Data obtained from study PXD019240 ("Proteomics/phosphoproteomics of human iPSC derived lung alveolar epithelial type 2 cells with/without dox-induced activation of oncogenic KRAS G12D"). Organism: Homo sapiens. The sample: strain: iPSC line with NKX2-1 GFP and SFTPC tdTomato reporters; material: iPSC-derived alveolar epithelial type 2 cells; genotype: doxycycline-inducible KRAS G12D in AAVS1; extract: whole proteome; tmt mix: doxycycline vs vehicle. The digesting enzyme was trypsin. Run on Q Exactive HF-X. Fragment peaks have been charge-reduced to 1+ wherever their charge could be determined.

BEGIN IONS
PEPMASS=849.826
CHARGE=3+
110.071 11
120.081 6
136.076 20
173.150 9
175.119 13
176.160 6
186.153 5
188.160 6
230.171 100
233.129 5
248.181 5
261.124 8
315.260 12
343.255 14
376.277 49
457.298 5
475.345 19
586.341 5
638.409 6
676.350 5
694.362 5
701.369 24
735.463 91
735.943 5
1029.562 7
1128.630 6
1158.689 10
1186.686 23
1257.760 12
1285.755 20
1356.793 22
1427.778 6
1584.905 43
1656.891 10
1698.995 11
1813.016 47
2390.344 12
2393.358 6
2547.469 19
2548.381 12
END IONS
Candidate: (+229.16)-INEDQK(+229.16)VALDLDPYVK(+229.16), 99%
Formula: C107[13C]12H194N23[15N]3O34
Protein: SNARE-associated protein Snapin (SNAPIN, O95295)
Position in protein: 68-83
Organism: Homo sapiens
Fragment annotation:
ion	m/z
y1	376.277
y2	475.345
y3	638.409
y4	735.463
b1	343.255
b2	457.298
b3	586.341
b4	701.369
b6	1186.686
b7	1285.755
b8	1356.793
b10	1584.905
b12	1813.016
a1	315.260
a6	1158.689
a7	1257.760
parent	2547.469
int PY-CO	233.129
int PY	261.124
immonium Y	136.076
whole tag	230.171